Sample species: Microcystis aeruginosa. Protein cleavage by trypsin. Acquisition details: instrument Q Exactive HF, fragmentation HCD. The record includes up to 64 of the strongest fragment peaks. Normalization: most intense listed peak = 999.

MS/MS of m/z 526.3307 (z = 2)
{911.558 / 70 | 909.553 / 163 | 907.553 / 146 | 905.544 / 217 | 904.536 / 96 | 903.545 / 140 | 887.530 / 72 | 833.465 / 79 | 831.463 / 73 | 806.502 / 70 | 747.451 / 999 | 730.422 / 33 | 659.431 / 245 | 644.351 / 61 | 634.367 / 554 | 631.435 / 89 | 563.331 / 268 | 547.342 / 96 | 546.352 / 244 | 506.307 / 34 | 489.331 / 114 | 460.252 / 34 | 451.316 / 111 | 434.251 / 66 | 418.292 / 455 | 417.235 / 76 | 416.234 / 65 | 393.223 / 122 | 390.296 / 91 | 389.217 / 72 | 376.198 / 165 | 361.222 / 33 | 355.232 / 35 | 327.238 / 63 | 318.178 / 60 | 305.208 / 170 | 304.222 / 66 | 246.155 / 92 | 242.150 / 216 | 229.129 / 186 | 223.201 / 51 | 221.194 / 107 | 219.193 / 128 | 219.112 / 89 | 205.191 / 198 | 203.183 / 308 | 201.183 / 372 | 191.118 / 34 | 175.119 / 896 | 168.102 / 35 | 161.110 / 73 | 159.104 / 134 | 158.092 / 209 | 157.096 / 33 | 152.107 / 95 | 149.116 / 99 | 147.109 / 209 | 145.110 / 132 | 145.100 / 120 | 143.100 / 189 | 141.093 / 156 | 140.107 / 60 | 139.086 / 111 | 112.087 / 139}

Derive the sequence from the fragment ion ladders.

Taking the precursor at m/z 526.3307 with its charge of 2+, we get a neutral mass of 1050.647 Da.

y ladder, starting at 19.018 for water plus a proton, read from the C-terminus:
y1 175.119: +156.101 = R
y2 246.155: +71.036 = A
y3 393.223: +147.068 = F
y4 506.307: +113.084 = L/I
y5 563.331: +57.024 = G
y6 634.367: +71.036 = A
The gap from the last y ion to the whole peptide (MH+) is 417.29, which corresponds to L/I with the terminal +304.21

The b-ion series, read from the N-terminus, with a start of 1.007 (one proton):
b1 418.292: +417.285 = L/I with the terminal +304.21
b2 489.331: +71.039 = A
b3 546.352: +57.021 = G
b4 659.431: +113.079 = L/I
b5 806.502: +147.071 = F
MH+ minus water minus the last b ion: 227.14 = a gap that may be A + R, or L/I + N, or Q + V (this step gives no order)

The assignment is [+304.2054]-IAGLFAR, and calculation gives its mass as 1050.649 Da. The mass differences alone cannot distinguish L from I.

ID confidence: firm
Peak labels: 175.119: y1; 634.367: y6; 418.292: b1; 563.331: y5; 659.431: b4; 546.352: b3; 242.150: internal-AGL; 158.092: y1-NH3; 229.129: y2-NH3; 376.198: y3-NH3; 112.087: imm R-NH3; 393.223: y3; 489.331: b2; 246.155: y2; 390.296: a1; 389.217: internal-AGLF; 806.502: b5; 318.178: internal-GLF; 506.307: y4